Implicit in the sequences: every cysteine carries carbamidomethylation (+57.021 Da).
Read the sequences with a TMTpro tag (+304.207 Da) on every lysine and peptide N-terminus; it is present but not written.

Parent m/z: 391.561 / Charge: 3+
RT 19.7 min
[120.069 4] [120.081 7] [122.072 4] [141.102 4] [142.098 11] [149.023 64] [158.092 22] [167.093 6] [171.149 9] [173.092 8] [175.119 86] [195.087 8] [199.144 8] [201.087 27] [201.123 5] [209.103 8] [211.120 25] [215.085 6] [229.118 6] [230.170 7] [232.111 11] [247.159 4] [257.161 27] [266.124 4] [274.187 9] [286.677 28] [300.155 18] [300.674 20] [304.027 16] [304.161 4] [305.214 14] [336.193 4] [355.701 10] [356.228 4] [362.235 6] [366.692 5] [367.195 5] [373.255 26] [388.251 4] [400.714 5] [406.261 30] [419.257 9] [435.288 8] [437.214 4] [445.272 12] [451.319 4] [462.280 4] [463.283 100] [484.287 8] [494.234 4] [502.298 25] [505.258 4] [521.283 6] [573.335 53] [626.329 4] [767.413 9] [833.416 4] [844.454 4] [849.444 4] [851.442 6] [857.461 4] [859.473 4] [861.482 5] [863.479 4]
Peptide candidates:
* TGHAEVVR [0.99]
Mods: only the fixed ones
Chemical formula: C44[13C]7H86N14[15N]2O15
Intensity explained: 67%
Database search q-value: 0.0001
Source protein: Mitochondrial peptide methionine sulfoxide reductase (Msra, Q923M1)
Position in protein: 111-118
Protein's organism: Rattus norvegicus
Precursor neutral mass: 1171.661 Da
Peak annotations: {"y1-NH3": 158.09, "int(GH-CO)": 167.09, "int(VV-CO)": 171.15, "int(AE-CO)": 173.09, "y1": 175.12, "int(GH)": 195.09, "int(VV)": 199.14, "int(AE)": 201.09, "int(EV-CO)": 201.12, "int(HA)": 209.10, "int(EV)": 229.12, "y2-NH3": 257.16, "int(GHA)": 266.12, "y2": 274.19, "int(AEV)": 300.16, "b3 2+": 300.67, "whole tag": 305.21, "b4 2+": 336.19, "y6 2+": 355.70, "y3-NH3": 356.23, "y3": 373.26, "b5 2+": 400.71, "b1": 406.26, "a2": 435.29, "int(HAEV)": 437.21, "b2-H2O": 445.27, "b2": 463.28, "y4-H2O": 484.29, "y4": 502.30, "y5": 573.34, "y7": 767.41}

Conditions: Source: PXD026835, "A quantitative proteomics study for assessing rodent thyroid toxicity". Material from Rattus norvegicus was analysed. Recorded for this sample: strain: Wistar (RjHan:WI), male; material: liver; fraction: 2. Protease used: trypsin. Instrument = Q Exactive HF; fragmentation = HCD.